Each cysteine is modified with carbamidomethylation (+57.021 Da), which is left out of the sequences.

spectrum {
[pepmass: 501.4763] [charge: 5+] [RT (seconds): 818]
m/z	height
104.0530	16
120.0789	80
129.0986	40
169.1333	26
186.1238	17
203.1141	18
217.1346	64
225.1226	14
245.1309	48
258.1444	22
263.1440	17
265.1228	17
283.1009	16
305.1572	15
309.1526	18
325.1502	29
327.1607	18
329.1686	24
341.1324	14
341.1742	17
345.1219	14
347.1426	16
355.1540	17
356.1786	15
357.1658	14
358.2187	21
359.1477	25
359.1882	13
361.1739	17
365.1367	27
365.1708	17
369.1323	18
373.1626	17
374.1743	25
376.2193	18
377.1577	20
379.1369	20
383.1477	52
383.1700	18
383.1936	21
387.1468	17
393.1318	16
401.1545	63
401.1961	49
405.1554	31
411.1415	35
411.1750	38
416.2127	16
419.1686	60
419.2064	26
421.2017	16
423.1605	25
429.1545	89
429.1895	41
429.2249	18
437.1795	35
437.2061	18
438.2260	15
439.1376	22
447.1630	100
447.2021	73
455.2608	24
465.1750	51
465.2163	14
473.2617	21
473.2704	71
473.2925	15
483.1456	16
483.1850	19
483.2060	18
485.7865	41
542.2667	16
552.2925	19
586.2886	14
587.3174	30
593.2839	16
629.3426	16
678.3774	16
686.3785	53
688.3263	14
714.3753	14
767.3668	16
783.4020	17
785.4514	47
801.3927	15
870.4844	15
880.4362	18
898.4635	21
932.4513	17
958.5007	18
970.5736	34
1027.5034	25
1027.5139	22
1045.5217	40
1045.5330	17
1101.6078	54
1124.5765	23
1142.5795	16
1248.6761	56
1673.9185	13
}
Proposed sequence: LMIEQNTKSPLFMGKVVNPTQK (99%)
Modifications: none
Chemical formula: C111H187N29O32S2
Monoisotopic mass: 2502.3338 Da
Precursor mass error: +4.5 ppm
Intensity explained: 30%
Backbone bonds with an ion: 14 of 21
Precursor neutral mass: 2502.345 Da
Order not shown by the fragments: L1-M2, E4-T7, G14-K15, T20-K22
Peak assignments: M immonium 104.0530, F immonium 120.0789, a2 217.1346, b2 245.1309, y2-NH3 258.1444, b3 358.2187, y3-NH3 359.1882, int MIE 374.1743, y3 376.2193, y4-H2O 455.2608, y4 473.2704, y9++ 485.7865, y5 587.3174, y6 686.3785, y7 785.4514, b8 958.5007, y9 970.5736, b9-H2O 1027.5139, b9 1045.5330, y10 1101.6078, b10-H2O 1124.5765, b10 1142.5795, y11 1248.6761, y15 1673.9185

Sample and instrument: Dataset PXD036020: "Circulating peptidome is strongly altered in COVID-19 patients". Material from Homo sapiens was analysed. Undigested sample; no protease applied. Run on Q Exactive Plus.